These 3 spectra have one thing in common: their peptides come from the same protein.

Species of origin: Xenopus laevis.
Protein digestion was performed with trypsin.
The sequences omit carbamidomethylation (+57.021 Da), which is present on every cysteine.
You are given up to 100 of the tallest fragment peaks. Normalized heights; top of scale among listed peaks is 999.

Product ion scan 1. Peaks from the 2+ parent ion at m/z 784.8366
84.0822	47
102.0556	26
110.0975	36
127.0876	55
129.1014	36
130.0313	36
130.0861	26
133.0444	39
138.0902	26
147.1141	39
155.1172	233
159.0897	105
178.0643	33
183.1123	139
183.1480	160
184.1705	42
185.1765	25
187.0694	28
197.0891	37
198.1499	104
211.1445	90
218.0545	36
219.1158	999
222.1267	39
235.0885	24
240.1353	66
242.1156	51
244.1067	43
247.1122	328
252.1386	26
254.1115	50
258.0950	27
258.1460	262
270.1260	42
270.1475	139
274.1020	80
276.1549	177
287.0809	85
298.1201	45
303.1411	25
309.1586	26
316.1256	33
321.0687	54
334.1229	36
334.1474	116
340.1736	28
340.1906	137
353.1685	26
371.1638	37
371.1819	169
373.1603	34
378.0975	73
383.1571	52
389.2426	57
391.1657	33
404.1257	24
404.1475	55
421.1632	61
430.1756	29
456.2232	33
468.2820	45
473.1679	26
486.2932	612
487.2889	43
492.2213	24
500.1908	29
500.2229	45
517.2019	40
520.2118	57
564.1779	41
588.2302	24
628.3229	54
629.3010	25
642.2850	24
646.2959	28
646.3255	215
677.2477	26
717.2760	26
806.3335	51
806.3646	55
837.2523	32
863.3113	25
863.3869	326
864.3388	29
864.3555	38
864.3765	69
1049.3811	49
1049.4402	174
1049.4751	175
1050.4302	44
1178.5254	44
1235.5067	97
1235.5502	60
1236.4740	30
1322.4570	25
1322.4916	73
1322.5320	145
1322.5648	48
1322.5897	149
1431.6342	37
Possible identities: {"M(+15.99)VSGEWGCCPIEK": "99%"}
Annotated peaks: imm(K-NH3) at 84.0822 | imm(E) at 102.0556 | y1-H2O at 129.1014 | y1-NH3 at 130.0861 | imm(C(cam)) at 133.0444 | y1 at 147.1141 | imm(W) at 159.0897 | b2-CH4SO at 183.1123 | PI-CO internal at 183.1480 | GE internal at 187.0694 | PI internal at 211.1445 | a2 at 219.1158 | WG internal at 244.1067 | b2 at 247.1122 | CP internal at 258.0950 | y2-H2O at 258.1460 | b3-CH4SO at 270.1475 | SGE internal at 274.1020 | y2 at 276.1549 | b3-H2O at 316.1256 | CC internal at 321.0687 | b3 at 334.1474 | PIE internal at 340.1906 | CPI internal at 371.1819 | b4-H2O at 373.1603 | GCC internal at 378.0975 | y3 at 389.2426 | b4 at 391.1657 | WGC internal at 404.1475 | GEWG internal at 430.1756 | y4-H2O at 468.2820 | y4 at 486.2932 | y4 13C at 487.2889 | a5 at 492.2213 | CPIE internal at 500.2229 | b5 at 520.2118 | WGCC internal at 564.1779 | y5-H2O at 628.3229 | y5-NH3 at 629.3010 | b6-CH4SO at 642.2850 | y5 at 646.3255 | y6 at 806.3646 | y7 at 863.3869 | y7 13C at 864.3765 | y8 at 1049.4402 | y8 13C at 1050.4302 | y9 at 1178.5254 | y10 at 1235.5067 | y11 at 1322.5648

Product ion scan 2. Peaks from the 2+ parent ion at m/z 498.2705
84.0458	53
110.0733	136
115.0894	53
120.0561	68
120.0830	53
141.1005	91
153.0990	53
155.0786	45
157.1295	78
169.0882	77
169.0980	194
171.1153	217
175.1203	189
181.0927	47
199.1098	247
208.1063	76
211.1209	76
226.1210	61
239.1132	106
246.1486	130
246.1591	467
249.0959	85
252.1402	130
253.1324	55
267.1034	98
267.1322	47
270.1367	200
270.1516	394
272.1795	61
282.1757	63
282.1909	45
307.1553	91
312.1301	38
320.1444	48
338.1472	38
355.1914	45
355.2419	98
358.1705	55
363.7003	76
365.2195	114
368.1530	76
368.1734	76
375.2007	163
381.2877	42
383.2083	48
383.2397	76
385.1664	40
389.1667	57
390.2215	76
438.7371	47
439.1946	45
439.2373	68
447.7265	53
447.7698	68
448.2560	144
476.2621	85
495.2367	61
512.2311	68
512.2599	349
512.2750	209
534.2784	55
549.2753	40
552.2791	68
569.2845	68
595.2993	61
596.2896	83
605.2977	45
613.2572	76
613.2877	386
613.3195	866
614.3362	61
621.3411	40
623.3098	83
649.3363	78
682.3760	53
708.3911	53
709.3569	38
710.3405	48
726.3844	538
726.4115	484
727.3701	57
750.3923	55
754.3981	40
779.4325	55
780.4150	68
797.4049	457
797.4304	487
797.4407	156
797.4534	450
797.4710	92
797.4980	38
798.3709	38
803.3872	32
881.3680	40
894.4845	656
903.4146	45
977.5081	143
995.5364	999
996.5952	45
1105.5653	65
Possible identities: {"TPALTHEAR": "99%"}
Annotated peaks: imm(E-H2O) at 84.0458 | imm(H) at 110.0733 | PA-CO internal at 141.1005 | PA internal at 169.0980 | a2 at 171.1153 | y1 at 175.1203 | b2-H2O at 181.0927 | b2 at 199.1098 | TH-CO internal at 211.1209 | TH internal at 239.1132 | y2 at 246.1591 | b3-H2O at 252.1402 | b3 at 270.1516 | y5++ at 307.1553 | HEA internal at 338.1472 | y6-NH3++ at 355.1914 | a4 at 355.2419 | y3-NH3 at 358.1705 | y6++ at 363.7003 | b4-H2O at 365.2195 | THE internal at 368.1530 | y3 at 375.2007 | b4 at 383.2397 | y7-H2O++ at 390.2215 | y8-H2O++ at 438.7371 | THEA internal at 439.1946 | y8-NH3++ at 439.2373 | y4-NH3 at 495.2367 | y4 at 512.2599 | y5-H2O at 595.2993 | y5-NH3 at 596.2896 | y5 at 613.3195 | b6 at 621.3411 | PALTHE internal at 649.3363 | y6-H2O at 708.3911 | y6-NH3 at 709.3569 | y6 at 726.3844 | b7 at 750.3923 | y7-H2O at 779.4325 | y7-NH3 at 780.4150 | y7 at 797.4304 | b8-H2O at 803.3872 | y8 at 894.4845 | parent at 995.5364

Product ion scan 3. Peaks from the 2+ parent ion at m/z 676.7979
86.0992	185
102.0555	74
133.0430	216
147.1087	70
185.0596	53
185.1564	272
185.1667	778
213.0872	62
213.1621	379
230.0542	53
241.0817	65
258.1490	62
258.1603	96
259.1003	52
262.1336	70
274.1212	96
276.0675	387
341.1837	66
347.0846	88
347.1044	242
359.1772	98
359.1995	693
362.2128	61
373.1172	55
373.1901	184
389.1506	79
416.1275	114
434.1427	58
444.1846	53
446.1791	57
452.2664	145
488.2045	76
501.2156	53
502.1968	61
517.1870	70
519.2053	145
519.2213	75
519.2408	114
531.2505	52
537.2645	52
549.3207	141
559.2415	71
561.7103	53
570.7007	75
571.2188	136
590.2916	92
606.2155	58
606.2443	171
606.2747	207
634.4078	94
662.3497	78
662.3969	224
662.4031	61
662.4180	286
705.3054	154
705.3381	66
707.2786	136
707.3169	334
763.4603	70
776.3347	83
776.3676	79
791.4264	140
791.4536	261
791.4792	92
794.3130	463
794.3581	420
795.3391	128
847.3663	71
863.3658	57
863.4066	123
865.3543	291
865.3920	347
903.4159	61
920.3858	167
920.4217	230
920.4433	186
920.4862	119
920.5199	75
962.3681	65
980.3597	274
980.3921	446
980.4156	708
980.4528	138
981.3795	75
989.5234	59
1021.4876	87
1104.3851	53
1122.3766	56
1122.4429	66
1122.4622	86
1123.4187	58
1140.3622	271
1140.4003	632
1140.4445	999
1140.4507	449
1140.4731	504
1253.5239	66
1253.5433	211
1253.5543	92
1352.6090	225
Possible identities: {"VLCDASTSCPDK": "99%"}
Annotated peaks: imm(L/I) at 86.0992 | imm(C(cam)) at 133.0430 | y1 at 147.1087 | a2 at 185.1667 | b2 at 213.1621 | y2 at 262.1336 | y3-H2O at 341.1837 | y3 at 359.1995 | CPD internal at 373.1172 | b3 at 373.1901 | y7-NH3++ at 389.1506 | b4 at 488.2045 | y4-H2O at 501.2156 | y4-NH3 at 502.1968 | y4 at 519.2213 | a5 at 531.2505 | b5 at 559.2415 | y10-H2O++ at 561.7103 | y10++ at 570.7007 | y5 at 606.2443 | y6 at 707.3169 | y7-H2O at 776.3347 | y7 at 794.3130 | y8-H2O at 847.3663 | y8 at 865.3543 | y9-H2O at 962.3681 | y9 at 980.3921 | y9 13C at 981.3795 | y10-H2O at 1122.4429 | y10-NH3 at 1123.4187 | y10 at 1140.4445 | y11 at 1253.5239

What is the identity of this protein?
Granulin L homeolog isoform X1 (grn.L, A0A1L8ES81).

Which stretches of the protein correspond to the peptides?
VLCDASTSCPDK (293-304), TPALTHEAR (431-439), MVSGEWGCCPIEK (978-990).

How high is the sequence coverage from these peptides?
The coverage comes to 34 of 1107 residues, or 3%.